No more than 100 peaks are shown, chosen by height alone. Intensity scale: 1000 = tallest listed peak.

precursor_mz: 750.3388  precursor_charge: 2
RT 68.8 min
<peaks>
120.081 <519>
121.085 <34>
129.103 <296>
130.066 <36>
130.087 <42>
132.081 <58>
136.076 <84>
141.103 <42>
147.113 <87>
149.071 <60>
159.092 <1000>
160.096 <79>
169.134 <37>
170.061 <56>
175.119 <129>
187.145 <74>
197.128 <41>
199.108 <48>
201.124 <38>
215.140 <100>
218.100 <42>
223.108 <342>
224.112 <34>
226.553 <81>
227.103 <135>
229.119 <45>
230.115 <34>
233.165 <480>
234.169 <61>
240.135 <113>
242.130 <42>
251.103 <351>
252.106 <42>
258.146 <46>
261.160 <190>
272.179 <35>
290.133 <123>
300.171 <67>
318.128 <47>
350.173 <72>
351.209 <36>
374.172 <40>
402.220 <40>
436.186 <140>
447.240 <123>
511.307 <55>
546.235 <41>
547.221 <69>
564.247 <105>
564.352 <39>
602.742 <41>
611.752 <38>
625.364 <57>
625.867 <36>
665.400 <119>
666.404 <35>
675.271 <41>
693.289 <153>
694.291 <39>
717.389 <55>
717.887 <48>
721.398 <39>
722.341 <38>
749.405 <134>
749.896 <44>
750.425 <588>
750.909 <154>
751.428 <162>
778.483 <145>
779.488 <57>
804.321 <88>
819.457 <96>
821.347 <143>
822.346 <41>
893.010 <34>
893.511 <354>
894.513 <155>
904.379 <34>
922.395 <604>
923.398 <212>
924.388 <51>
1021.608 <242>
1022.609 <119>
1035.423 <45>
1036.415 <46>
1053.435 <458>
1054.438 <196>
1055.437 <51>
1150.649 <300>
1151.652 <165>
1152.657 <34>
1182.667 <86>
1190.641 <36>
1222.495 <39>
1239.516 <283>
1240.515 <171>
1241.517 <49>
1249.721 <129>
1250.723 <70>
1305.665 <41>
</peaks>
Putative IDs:
1) FLWMTQEQC[Carbamidomethyl]EK, 0.99
Calculated mass: 1498.6585 Da
Mass error: +3.0 ppm
Backbone bonds with an ion: 8 of 10
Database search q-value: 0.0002
Species: Fervidobacterium pennivorans
Neutral mass: 1498.663 Da
Order not shown by the fragments: F1-L2, C9-E10
Fragment matches: 159.092 immonium W, 922.395 y7, 120.081 immonium F, 233.165 a2, 1053.435 y8, 129.103 y1-H2O, 1239.516 y9, 923.398 y7 13C, 1054.438 y8 13C, 261.160 b2, 1240.515 y9 13C, 693.289 y5, 821.347 y6, 436.186 y3, 290.133 int(WM-CO), 447.240 b3, 564.247 y4, 804.321 y6-NH3, 147.113 y1, 160.096 immonium W 13C, 547.221 y4-NH3, 300.171 int(LW), 234.169 a2 13C, 1055.437 y8 13C2, 1241.517 y9 13C2, 318.128 int(WM), 258.146 y2-H2O, 1036.415 y8-NH3, 1035.423 y8-H2O, 130.087 y1-NH3, 546.235 y4-H2O, 822.346 y6 13C, 694.291 y5 13C, 1222.495 y9-NH3, 611.752 y9-NH3++, 904.379 y7-H2O, 121.085 immonium F 13C, 230.115 int(TQ)
Probably mixed in: SYVEKDITYLLR, 2+, precursor 750.41. Ions: 175.119 y1, 251.103 b2, 350.173 b3, 564.352 y4, 665.400 y5, 722.341 b6, 778.483 y6, 893.511 y7, 1021.608 y8, 1150.649 y9, 1249.721 y10

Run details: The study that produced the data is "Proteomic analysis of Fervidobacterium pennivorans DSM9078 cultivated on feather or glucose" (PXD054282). This sample is of Fervidobacterium pennivorans DSM 9078 origin. Enzyme: trypsin. The measurements were made on Orbitrap Exploris 480.